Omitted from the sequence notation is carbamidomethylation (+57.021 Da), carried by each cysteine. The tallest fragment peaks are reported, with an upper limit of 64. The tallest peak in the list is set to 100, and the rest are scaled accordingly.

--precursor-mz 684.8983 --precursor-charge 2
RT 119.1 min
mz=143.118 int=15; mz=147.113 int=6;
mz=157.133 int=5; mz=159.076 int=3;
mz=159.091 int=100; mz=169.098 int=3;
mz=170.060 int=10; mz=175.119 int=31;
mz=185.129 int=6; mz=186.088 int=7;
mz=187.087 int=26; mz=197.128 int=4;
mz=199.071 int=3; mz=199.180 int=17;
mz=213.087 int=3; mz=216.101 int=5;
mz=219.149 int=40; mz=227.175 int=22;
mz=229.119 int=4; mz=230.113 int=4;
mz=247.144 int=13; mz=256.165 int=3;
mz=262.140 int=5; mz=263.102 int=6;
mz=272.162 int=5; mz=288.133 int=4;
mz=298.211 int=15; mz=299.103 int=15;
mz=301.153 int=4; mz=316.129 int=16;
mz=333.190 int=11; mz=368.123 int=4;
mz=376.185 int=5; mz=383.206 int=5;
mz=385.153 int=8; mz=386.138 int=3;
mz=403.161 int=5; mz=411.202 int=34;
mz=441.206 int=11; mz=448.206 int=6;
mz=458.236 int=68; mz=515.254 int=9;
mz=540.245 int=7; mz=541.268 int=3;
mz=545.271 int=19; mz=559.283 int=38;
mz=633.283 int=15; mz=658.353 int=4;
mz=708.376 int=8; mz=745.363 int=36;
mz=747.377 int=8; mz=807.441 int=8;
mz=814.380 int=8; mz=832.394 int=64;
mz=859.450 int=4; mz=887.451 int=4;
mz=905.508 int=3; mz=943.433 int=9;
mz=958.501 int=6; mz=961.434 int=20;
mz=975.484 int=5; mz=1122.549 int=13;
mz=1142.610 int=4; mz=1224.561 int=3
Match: LLALATQLPDWK
ID confidence: 99%
Theoretical neutral mass: 1367.7813 Da
Mass error: +0.6 ppm
Intensity explained: 25%
Backbone bonds with an ion: 8 of 11
Precursor neutral mass: 1367.782 Da
Residues the ladder does not order: T6-Q7, P9-D10
Peak identities: [(147.113, "y_1"), (333.190, "y_2"), (545.271, "y_4"), (658.353, "y_5"), (887.451, "y_7"), (958.501, "y_8"), (1142.610, "y_10"), (227.175, "b_2"), (298.211, "b_3"), (199.180, "a_2"), (256.165, "int(ALA)"), (159.091, "imm W")]

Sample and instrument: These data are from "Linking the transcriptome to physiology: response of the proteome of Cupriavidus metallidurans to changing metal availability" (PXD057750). The specimen is from Cupriavidus metallidurans CH34. Sample conditions: medium: Tris-buffered mineral salt medium with sodium gluconate. Enzyme: trypsin. Mass spectrometer Orbitrap Exploris 480, fragmentation HCD.